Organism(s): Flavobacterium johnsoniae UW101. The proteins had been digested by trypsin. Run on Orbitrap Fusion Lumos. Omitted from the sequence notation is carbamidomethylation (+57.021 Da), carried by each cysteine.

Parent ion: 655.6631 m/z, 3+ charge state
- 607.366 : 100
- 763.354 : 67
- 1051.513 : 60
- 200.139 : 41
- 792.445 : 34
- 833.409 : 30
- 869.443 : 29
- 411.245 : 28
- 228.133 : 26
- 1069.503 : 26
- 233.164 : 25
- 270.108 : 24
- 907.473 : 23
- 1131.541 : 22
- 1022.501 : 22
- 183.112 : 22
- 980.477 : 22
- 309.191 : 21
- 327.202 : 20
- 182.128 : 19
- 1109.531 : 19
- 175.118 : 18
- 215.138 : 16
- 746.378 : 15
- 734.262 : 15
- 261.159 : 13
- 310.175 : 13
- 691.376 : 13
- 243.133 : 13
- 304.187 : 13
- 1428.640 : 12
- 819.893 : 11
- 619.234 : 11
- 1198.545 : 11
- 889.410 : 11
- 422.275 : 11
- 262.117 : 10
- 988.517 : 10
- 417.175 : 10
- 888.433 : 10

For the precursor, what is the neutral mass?
1963.967 Da, calculated as (m/z − 1.00728) × 3.

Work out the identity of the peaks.
175.12 (y1 +R), 411.25 (y3 +HV), 607.37 (y5 +PV), 304.19 (y5++), 792.45 (y7 +GQ), 907.47 (y8 +D), 1022.50 (y9 +D), 1109.53 (y10 +S), 1428.64 (y13 +GDF), 763.35 (y14++ +P), 819.89 (y15++ +L), 228.13 (b2 +QV), 327.20 (b3 +V), 309.19 (b3-H2O), 310.18 (b3-NH3), 422.28 (b4-H2O), 691.38 (b7-H2O), 200.14 (a2), 270.11 (int. PGD), 417.18 (int. PGDF), 619.23 (int. PGDFSD)

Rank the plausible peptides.
1) QVVLPGDFSDDGQPVHVR 0.99